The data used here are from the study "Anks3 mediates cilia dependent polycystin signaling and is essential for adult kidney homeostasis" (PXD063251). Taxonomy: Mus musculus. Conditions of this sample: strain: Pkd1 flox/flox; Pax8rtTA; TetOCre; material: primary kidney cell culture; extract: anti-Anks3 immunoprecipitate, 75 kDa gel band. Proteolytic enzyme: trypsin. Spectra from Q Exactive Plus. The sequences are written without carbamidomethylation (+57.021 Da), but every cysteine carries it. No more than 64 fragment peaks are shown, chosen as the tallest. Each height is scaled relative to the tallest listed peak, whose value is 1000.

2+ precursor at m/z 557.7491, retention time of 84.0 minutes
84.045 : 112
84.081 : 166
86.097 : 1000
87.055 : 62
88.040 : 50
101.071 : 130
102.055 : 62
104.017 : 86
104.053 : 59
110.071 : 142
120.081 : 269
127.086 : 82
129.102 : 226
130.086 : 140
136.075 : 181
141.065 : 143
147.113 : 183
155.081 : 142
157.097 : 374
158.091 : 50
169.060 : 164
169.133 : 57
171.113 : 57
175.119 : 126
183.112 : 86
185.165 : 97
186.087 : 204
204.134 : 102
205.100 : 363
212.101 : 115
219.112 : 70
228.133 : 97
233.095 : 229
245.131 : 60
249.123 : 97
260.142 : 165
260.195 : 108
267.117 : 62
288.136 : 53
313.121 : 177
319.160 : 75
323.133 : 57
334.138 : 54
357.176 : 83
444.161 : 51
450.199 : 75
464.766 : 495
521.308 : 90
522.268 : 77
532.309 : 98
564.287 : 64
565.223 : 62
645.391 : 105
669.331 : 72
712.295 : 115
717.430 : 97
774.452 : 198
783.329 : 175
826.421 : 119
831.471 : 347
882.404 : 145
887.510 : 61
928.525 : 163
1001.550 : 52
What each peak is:
- y1, 147.113
- y2, 204.134
- y3, 319.160
- y4, 450.199
- y5, 565.223
- y6, 712.295
- y7, 783.329
- y8, 882.404
- b2, 233.095
- y1-H2O, 129.102
- y1-NH3, 130.086
- a2, 205.100
- internal-AFD, 334.138
- immonium K-NH3, 84.081
- immonium D, 88.040
- immonium M, 104.053
- immonium F, 120.081
Candidates:
* TMVAFDMDGK [99%]
Molecular formula: C47H75N11O16S2
Theoretical neutral mass: 1113.4835 Da
Precursor error: +0.2 ppm
Share of listed intensity explained: 27%
Bond coverage: 8 of 9
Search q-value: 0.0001